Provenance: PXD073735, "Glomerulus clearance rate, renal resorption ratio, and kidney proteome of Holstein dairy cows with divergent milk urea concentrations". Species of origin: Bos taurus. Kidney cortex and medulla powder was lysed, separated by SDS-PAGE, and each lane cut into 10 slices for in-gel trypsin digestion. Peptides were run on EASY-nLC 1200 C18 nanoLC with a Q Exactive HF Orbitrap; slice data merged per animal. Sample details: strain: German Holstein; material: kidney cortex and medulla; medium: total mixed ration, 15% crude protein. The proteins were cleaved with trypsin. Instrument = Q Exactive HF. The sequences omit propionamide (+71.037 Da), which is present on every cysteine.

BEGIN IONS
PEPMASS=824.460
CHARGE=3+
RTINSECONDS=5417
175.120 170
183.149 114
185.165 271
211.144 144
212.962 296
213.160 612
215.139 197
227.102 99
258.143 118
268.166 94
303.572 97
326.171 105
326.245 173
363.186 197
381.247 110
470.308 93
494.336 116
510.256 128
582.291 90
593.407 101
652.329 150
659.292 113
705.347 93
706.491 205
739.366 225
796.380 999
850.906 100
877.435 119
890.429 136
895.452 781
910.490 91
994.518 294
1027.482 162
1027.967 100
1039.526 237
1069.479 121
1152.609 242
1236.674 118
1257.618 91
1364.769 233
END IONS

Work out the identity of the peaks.
int. LP-CO 183.149
a2 185.165
int. LP 211.144
b2 213.160
y2-H2O 258.143
int. PLG 268.166
b3 326.245
y3 363.186
int. LPLG 381.247
int. PLGLL 494.336
y4 510.256
b6 593.407
y6 652.329
b7 706.491
y7 739.366
y8 796.380
y9-H2O 877.435
y9 895.452
y10 994.518
b13 1364.769

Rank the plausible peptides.
  VLLPLGLLSEAEELVVGSAAFSEK - 0.99

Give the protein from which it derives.
Peroxisomal biosis factor 26 (PEX26, A0A3Q1MSZ7), residues 162 to 185.

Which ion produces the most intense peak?
m/z 796.380 is assigned as y8, that is, the last 8 residues (GSAAFSEK), charge 1+.

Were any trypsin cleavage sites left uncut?
Zero missed sites.